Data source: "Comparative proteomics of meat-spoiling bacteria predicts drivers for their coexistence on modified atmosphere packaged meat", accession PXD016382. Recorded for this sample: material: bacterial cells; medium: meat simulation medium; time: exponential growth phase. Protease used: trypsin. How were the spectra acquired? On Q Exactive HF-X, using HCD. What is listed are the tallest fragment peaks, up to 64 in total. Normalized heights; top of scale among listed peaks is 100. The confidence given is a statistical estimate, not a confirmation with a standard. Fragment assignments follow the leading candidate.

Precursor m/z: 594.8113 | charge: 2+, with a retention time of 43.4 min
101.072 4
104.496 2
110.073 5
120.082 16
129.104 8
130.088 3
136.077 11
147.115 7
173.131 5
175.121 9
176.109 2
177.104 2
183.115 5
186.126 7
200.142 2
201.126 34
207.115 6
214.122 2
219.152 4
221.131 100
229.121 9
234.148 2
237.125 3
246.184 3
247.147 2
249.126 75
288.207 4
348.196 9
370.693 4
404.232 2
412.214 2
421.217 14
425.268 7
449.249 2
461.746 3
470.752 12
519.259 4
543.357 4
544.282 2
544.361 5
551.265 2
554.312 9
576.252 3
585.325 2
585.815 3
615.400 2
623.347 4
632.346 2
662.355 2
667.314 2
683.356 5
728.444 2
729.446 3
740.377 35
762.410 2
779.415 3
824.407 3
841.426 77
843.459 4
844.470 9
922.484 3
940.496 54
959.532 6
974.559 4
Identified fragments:
175.121  y1 +R
288.207  y2 +I
425.268  y3 +H
554.312  y4 +E
683.356  y5 +E
740.377  y6 +G
370.693  y6 2+
841.426  y7 +T
421.217  y7 2+
940.496  y8 +V
470.752  y8 2+
544.282  y9 2+ +F
249.126  b2 +TF
348.196  b3 +V
449.249  b4 +T
824.407  y7-NH3
412.214  y7-H2O 2+
922.484  y8-H2O
461.746  y8-H2O 2+
221.131  a2
173.131  internal VT-CO
183.115  internal VT-H2O
201.126  internal VT
219.152  internal FV-CO
247.147  internal FV
110.073  imm. H
120.082  imm. F
Top hit: TFVTGEEHIR
Assignment confidence: 99%
Modified residues: none; Molecular formula: C52H81N15O17; Precursor mass error: +12.2 ppm; Share of listed intensity explained: 78%; Bonds covered: 9 of 9; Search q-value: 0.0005; Observed mass: 1187.608 Da; Cleavage: one end was not made by the enzyme; Order not fixed by the main ion series: none